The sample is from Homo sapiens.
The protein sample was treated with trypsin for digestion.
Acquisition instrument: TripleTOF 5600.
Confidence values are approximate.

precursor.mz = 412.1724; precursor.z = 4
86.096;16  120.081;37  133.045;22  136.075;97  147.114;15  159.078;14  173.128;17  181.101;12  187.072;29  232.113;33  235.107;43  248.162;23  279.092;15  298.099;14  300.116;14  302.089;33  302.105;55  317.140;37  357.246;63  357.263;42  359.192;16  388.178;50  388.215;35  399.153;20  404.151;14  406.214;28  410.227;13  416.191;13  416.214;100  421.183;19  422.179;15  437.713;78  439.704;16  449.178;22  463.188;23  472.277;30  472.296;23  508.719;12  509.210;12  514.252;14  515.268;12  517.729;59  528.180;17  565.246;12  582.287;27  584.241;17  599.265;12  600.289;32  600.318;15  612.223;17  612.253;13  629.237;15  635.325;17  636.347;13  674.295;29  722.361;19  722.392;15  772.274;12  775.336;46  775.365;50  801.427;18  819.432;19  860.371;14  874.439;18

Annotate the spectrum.
y1+ 147.114, y2+ 248.162, y4+ 514.252, y5+ 674.295, y6+ 775.336, y6++ 388.178, y7+ 874.439, y7++ 437.713, y8++ 517.729, y9++ 599.265, b2+ 187.072, b3+ 302.105, b4+ 449.178, b5+ 612.223, b6+ 772.274, y3-H2O+ 359.192, y8-H2O++ 508.719, y8-NH3++ 509.210, a2+ 159.078, a4+ 421.183, a5+ 584.241, int(TC[Carbamidomethyl]H) 399.153, F immonium 120.081, C(cam) immonium 133.045, Y immonium 136.075

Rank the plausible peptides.
GEDFYC[Carbamidomethyl]VTC[Carbamidomethyl]HETK
Reliability: 99%

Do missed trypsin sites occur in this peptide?
Missed sites: 0.

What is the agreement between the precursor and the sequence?
Taking 412.1710 as the calculated m/z, the error equals +3.4 ppm.